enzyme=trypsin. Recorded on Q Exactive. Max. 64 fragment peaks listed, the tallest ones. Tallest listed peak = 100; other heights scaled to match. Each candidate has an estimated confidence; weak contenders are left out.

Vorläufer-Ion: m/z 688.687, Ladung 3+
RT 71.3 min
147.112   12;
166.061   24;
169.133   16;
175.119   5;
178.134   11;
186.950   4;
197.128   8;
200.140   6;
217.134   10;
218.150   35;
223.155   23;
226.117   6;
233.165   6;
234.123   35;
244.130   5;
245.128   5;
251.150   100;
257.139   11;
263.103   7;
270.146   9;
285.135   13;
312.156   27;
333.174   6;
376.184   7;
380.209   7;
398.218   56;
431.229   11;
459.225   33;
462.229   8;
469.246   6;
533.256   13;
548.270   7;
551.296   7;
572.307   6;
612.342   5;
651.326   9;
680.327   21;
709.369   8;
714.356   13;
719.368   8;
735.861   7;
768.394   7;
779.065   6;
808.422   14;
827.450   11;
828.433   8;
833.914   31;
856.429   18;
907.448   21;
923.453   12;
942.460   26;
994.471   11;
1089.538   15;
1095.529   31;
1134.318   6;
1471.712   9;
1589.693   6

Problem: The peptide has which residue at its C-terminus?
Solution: Lysine, symbol K.

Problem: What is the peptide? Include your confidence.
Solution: LHFPVDFITADKFAEDAK
Match probability: 0.99

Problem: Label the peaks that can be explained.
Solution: 147.112 y1, 218.150 y2, 333.174 y3, 533.256 y5, 680.327 y6, 808.422 y7, 923.453 y8, 462.229 y8++, 994.471 y9, 1095.529 y10, 548.270 y10++, 735.861 y13++, 833.914 y15++, 907.448 y16++, 251.150 b2, 398.218 b3, 709.369 b6, 856.429 b7, 200.140 y2-H2O, 380.209 b3-H2O, 223.155 a2, 169.133 internal PV-CO, 197.128 internal PV, 217.134 internal FP-CO, 244.130 internal DK, 245.128 internal FP, 257.139 internal HF-CO, 263.103 internal DF, 285.135 internal HF, 312.156 internal PVD, 376.184 internal DFI, 459.225 internal FPVD, 572.307 internal PVDFI